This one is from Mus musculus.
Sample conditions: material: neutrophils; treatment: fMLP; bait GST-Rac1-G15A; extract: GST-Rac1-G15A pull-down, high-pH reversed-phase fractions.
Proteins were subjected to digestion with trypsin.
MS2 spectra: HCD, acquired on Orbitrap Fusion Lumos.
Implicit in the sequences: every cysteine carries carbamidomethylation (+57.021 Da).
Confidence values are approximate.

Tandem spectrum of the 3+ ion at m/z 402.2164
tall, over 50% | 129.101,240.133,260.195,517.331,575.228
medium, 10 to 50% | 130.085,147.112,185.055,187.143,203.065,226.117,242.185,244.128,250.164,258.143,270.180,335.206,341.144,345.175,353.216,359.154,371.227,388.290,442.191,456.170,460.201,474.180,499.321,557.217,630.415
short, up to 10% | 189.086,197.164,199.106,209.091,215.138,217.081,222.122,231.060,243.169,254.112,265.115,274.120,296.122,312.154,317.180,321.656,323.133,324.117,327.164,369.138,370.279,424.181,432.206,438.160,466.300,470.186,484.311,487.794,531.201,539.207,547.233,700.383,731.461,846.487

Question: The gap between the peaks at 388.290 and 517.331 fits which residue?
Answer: A gap of 129.041 fits glutamate (E), residue mass 129.043.

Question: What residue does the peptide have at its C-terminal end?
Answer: Residue: lysine (K).

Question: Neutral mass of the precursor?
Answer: First m/z − 1.00728, then × 3: 1203.627 Da.

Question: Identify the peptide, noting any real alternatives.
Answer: DDKDTIEKLK, probability 99%

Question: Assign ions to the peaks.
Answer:
ion	m/z
y1	147.112
y2	260.195
y3	388.290
y4	517.331
y5	630.415
y6	731.461
y7	846.487
y8++	487.794
b2	231.060
b3	359.154
b4	474.180
b5	575.228
y1-H2O	129.101
y1-NH3	130.085
y2-H2O	242.185
y2-NH3	243.169
y3-H2O	370.279
y4-H2O	499.321
y4-H2O++	250.164
b3-H2O	341.144
b4-H2O	456.170
b5-H2O	557.217
a2	203.065
a5	547.233
TI-CO internal	187.143
DT-CO internal	189.086
TI internal	215.138
DT internal	217.081
EK-H2O internal	240.133
DK internal	244.128
EK internal	258.143
KDT-H2O internal	327.164
KDT internal	345.175
IEK-H2O internal	353.216
IEK internal	371.227
DKDT internal	460.201
IEKL internal	484.311

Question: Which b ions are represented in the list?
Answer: b2, b3, b4 and b5.

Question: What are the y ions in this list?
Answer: y1, y2, y3, y4, y5, y6, y7 and y8.

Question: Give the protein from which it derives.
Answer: Ras-related C3 botulinum toxin substrate 1 (Rac1, P63001), residues 121 to 130; it is shared, with other genes numbering 1.